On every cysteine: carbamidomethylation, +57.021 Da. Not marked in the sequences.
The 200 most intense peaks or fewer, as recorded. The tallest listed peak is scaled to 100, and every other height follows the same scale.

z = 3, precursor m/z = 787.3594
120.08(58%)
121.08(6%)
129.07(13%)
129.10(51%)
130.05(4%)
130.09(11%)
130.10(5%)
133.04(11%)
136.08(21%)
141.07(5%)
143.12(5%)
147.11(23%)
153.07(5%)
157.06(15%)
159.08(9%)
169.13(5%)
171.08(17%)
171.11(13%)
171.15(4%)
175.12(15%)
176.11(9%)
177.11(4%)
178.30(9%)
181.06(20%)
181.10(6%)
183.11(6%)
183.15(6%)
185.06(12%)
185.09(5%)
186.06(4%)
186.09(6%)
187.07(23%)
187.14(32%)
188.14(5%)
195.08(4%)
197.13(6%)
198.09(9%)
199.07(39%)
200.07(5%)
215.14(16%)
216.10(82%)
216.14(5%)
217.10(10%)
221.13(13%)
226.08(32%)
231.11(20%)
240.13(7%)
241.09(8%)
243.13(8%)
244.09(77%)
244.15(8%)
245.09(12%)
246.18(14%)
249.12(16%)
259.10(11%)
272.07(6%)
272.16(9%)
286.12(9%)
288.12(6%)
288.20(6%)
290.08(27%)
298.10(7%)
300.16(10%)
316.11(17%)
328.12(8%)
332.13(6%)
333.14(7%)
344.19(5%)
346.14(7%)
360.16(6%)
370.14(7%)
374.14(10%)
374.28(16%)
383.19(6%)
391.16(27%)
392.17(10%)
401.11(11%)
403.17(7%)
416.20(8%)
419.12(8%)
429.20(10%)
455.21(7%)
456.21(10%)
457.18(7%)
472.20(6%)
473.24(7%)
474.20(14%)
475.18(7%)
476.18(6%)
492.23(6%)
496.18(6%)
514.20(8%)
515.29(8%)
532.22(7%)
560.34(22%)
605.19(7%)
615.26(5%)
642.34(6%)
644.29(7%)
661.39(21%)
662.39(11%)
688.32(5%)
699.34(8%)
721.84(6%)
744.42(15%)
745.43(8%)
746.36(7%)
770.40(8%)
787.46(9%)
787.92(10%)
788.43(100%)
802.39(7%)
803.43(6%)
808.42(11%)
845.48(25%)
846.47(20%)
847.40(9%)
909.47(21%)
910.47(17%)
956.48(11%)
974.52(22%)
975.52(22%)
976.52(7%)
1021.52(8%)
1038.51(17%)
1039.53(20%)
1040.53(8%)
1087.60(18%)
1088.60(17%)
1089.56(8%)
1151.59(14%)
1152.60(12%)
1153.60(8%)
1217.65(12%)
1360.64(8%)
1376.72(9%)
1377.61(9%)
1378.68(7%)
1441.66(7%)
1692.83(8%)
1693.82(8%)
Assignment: NEFTLGEECELETM[+15.9949]TGEKVK
How sure: 0.99
Runners-up: n/a
Formula: C98H158N24O39S2 | Error: +0.2 ppm | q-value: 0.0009 | Protein: Fatty acid-binding protein, liver (Fabp1, P12710) | Location: 61-80 | Neutral mass: 2359.056 Da | Stretches of unproven order: N1-E2, T4-E10, G16-E17
Fragment assignments:
imm. F: 120.08
imm. F isotope: 121.08
y1-H2O+: 129.10
y1-NH3+: 130.09
y1-H2O+ isotope: 130.10
imm. C(cam): 133.04
y1+: 147.11
a2+: 216.10
a2+ isotope: 217.10
b2-H2O+: 226.08
b2+: 244.09
b2+ isotope: 245.09
y2+: 246.18
internal TGE: 288.12
internal GEE-H2O: 298.10
internal GEE: 316.11
y3+: 374.28
b3+: 391.16
b3+ isotope: 392.17
internal EEC-H2O: 401.11
internal CEL: 403.17
internal EEC: 419.12
b4-NH3+: 475.18
y5+: 560.34
y6+: 661.39
y6+ isotope: 662.39
y7-CH4SO+: 744.42
y7-CH4SO+ isotope: 745.43
y7+: 808.42
y8-CH4SO+: 845.48
y8+: 909.47
y8+ isotope: 910.47
y9-CH4SO+: 974.52
y9-CH4SO+ isotope: 975.52
y9-CH4SO+ 2nd isotope: 976.52
y9+: 1038.51
y10-CH4SO+: 1087.60
y10-CH4SO+ isotope: 1088.60
y10+: 1151.59

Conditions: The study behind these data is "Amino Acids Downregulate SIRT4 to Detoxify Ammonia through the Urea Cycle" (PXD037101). The biological source of the sample is Mus musculus. Cleaved with trypsin. Note that the data were acquired on Orbitrap Fusion Lumos with HCD fragmentation.